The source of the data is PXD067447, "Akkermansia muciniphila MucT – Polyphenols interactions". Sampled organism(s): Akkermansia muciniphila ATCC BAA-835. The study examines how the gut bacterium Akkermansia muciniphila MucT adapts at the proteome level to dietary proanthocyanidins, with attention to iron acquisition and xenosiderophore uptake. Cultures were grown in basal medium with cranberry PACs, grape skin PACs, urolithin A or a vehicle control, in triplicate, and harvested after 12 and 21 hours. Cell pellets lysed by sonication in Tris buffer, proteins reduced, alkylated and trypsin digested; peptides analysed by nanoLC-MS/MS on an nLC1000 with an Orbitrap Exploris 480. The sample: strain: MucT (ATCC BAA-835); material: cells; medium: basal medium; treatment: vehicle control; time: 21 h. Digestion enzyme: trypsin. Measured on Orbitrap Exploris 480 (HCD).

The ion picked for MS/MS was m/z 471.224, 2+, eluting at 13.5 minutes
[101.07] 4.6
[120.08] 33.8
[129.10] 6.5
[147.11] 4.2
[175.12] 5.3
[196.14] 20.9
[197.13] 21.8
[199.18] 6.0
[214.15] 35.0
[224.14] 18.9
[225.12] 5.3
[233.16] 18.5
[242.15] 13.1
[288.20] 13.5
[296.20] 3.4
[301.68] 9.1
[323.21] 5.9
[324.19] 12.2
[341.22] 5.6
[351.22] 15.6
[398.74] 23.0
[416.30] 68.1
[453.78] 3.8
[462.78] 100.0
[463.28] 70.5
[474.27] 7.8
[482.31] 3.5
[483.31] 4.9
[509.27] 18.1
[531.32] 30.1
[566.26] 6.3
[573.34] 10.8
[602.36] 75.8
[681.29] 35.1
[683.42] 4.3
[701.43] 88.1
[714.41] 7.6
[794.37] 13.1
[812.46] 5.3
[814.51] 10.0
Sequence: FLDC(pam)SSAK
Match confidence: very low
Alternative assignments: none
Precursor neutral mass: 940.433 Da
Labelled peaks:
147.11  y1
566.26  y5
681.29  y6
794.37  y7
129.10  y1-H2O
233.16  a2
120.08  immonium F